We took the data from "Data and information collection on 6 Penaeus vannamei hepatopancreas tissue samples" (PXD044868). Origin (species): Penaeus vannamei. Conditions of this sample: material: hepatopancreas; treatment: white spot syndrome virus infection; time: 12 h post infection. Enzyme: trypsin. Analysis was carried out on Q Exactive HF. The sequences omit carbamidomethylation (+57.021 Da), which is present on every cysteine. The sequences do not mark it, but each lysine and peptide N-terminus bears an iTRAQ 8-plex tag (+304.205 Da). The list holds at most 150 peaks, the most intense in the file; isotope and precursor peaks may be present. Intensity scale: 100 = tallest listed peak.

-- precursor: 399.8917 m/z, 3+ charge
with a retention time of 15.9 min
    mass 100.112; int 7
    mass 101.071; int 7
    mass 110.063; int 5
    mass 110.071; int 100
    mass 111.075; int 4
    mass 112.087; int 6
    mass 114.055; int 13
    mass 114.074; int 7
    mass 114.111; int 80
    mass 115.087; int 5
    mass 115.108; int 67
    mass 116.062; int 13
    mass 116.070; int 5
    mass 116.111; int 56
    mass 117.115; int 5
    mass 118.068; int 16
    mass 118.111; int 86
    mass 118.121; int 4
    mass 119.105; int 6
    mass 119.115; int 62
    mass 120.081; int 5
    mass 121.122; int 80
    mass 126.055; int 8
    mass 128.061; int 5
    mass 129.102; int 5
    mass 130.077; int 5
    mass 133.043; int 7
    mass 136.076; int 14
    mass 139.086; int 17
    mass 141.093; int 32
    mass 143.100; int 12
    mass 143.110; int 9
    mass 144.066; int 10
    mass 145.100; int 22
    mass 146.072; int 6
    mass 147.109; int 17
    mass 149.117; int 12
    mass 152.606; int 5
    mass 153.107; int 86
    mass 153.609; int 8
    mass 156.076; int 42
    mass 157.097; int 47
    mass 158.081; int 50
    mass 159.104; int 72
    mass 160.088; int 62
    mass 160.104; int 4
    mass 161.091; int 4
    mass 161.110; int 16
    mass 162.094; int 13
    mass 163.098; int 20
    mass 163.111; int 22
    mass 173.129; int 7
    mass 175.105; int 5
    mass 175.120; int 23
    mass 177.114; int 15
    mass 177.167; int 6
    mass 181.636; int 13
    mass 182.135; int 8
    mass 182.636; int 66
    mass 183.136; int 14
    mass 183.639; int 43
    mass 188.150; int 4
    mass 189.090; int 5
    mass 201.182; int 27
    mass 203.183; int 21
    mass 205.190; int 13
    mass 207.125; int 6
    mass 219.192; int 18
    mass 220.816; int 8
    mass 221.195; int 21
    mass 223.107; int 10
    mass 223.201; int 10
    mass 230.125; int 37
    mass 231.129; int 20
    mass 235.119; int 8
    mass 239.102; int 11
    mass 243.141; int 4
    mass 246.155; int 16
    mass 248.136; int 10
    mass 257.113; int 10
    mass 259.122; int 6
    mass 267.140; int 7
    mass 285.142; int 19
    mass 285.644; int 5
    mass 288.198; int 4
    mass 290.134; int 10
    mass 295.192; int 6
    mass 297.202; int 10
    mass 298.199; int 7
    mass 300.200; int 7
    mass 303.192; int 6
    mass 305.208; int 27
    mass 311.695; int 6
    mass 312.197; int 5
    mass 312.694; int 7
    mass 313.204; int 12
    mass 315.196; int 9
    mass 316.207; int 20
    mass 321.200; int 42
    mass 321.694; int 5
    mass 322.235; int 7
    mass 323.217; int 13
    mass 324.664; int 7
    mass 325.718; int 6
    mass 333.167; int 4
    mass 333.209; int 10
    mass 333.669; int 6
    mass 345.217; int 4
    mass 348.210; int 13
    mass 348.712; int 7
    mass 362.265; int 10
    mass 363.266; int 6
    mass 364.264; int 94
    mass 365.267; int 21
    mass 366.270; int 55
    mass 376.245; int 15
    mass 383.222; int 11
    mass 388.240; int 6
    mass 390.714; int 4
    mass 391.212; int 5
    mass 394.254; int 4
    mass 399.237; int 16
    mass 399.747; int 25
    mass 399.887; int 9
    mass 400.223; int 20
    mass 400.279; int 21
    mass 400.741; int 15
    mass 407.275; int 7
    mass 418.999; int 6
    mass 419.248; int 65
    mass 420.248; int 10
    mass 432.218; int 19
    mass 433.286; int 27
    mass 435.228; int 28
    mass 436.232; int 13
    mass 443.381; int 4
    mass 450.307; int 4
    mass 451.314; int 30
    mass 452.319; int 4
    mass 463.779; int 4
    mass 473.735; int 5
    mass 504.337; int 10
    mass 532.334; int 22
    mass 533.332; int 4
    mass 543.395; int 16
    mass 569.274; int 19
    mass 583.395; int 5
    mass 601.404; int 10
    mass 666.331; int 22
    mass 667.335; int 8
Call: NLPHGEAR 70%
Interpreted peaks: 110.07 = imm(H), 111.08 = imm(H) isotope, 112.09 = imm(R-NH3), 114.11 = reporter, 115.11 = reporter, 116.11 = reporter, 117.12 = reporter, 118.11 = reporter, 118.12 = reporter, 119.11 = reporter, 119.12 = reporter, 121.12 = reporter, 175.12 = y(1), 246.16 = y(2), 285.14 = y(5) 2+, 285.64 = y(5) 2+ isotope, 324.66 = y(6)-H2O 2+, 333.67 = y(6) 2+, 419.25 = b(1), 420.25 = b(1) isotope, 432.22 = y(4), 504.34 = a(2), 532.33 = b(2), 533.33 = b(2) isotope, 569.27 = y(5), 601.40 = a(3), 666.33 = y(6), 667.34 = y(6) isotope